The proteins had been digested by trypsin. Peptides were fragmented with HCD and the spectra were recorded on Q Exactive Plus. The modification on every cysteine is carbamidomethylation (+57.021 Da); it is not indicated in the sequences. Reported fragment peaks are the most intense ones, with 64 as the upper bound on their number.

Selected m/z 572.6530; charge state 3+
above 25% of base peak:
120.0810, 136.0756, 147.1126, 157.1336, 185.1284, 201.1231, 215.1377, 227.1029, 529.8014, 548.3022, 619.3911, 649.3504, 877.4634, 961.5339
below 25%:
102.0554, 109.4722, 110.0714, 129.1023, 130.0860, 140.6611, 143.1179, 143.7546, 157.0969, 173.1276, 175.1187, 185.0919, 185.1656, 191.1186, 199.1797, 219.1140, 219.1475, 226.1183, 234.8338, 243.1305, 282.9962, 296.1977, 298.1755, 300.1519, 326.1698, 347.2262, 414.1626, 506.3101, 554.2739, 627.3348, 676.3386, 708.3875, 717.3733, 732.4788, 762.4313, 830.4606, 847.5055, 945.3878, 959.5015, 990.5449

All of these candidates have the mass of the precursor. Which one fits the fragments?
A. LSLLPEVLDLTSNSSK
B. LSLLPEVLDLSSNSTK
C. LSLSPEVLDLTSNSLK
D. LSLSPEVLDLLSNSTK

Chosen: C (LSLSPEVLDLTSNSLK). Counting the matched b and y ions gives 2 for A, 2 for B, 9 for C and 7 for D.

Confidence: 99%
Annotated peaks:
147.1126	y1
347.2262	y3
548.3022	y5
649.3504	y6
762.4313	y7
877.4634	y8
990.5449	y9
201.1231	b2
627.3348	b6
129.1023	y1-18
130.0860	y1-17
296.1977	b3-18
708.3875	b7-18
173.1276	a2
298.1755	LSP internal
326.1698	PEV internal
102.0554	Imm-E
Likely co-fragmented peptide: SPNDLLALFR (2+), giving y1 175.1187, b2 185.0919, b4 414.1626, y4 506.3101, y5 619.3911, y6 732.4788, y7 847.5055